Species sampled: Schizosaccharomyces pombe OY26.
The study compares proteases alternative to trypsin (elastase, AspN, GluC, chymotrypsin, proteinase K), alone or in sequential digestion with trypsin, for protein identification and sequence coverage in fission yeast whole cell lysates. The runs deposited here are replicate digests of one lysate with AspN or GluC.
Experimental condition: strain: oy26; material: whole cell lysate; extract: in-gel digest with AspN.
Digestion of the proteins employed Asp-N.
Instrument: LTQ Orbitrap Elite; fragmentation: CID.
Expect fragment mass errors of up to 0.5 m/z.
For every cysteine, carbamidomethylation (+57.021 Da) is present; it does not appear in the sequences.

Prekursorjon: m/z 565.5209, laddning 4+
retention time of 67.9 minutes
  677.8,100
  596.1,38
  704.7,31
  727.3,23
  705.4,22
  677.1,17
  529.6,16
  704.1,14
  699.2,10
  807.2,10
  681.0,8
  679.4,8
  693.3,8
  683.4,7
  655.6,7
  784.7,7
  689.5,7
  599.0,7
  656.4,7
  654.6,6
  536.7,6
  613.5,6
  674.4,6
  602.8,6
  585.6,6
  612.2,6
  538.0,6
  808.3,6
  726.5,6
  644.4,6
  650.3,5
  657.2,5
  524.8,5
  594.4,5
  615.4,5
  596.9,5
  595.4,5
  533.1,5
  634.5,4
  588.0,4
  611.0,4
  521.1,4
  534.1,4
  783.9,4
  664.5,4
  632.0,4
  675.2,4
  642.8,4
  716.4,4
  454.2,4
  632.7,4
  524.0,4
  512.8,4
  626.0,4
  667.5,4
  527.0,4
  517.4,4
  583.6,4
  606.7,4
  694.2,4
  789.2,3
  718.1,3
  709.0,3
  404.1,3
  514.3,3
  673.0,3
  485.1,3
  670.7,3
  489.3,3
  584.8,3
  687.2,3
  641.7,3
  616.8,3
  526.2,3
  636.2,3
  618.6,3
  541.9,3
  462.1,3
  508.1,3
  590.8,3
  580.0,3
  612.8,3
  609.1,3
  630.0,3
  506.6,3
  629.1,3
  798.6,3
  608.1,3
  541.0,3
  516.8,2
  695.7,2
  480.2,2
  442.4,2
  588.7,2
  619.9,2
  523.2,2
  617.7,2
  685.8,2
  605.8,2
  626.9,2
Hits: {"DAVTRRSLGYAYVNFHNM(+15.99)E": "95%"}
Modifications: oxidation on M18; Formula: C98H147N29O31S; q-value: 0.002; Protein match: Polyadenylate-binding protein, cytoplasmic and nuclear (pab1, P31209); Location: 114-132
Fragment ions: 807.2: y6; 681.0: y11++; 699.2: b6; 596.1: b11++; 677.8: b12++; 727.3: b13++; 704.7: b18+++; 808.3: y6 M+1